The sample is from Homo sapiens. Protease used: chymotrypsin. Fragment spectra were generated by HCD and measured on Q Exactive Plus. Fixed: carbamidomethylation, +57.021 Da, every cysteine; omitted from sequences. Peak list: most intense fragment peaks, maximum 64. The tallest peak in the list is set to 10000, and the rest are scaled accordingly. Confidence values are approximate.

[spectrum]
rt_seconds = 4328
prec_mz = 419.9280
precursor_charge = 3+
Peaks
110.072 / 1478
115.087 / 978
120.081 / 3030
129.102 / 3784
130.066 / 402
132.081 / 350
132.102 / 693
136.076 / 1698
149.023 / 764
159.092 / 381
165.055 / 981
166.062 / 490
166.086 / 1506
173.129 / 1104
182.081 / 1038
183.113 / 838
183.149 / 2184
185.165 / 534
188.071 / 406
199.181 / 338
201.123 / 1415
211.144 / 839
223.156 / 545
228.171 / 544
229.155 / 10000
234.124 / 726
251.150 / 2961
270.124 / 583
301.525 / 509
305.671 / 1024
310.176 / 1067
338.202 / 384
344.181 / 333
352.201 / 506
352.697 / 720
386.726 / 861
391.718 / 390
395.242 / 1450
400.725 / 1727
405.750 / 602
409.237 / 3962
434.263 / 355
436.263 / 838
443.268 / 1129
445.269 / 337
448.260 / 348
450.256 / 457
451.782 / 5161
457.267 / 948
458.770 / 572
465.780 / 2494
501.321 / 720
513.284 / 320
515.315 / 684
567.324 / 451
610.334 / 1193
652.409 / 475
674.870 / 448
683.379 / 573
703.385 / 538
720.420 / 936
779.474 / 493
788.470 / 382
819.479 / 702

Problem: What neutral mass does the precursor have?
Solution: Take the m/z, subtract 1.00728, multiply what remains by 3, and you get 1256.762 Da.

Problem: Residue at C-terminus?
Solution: Leucine or isoleucine, symbol L/I.

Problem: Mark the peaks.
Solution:
229.16 → y_2
409.24 → b_8 2+
251.15 → b_2
465.78 → b_9 2+
400.73 → b_8-NH3 2+
110.07 → Imm-H
457.27 → b_9-NH3 2+
720.42 → b_7
211.14 → y_2-H2O
436.26 → b_4
132.10 → y_1
515.32 → b_10 2+
223.16 → a_2
703.39 → b_7-NH3
352.20 → b_7-NH3 2+
652.41 → y_6

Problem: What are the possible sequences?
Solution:
* LHGKLGNPIVPL | 0.99

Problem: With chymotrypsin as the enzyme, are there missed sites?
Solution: 2 missed, following L1 and L5.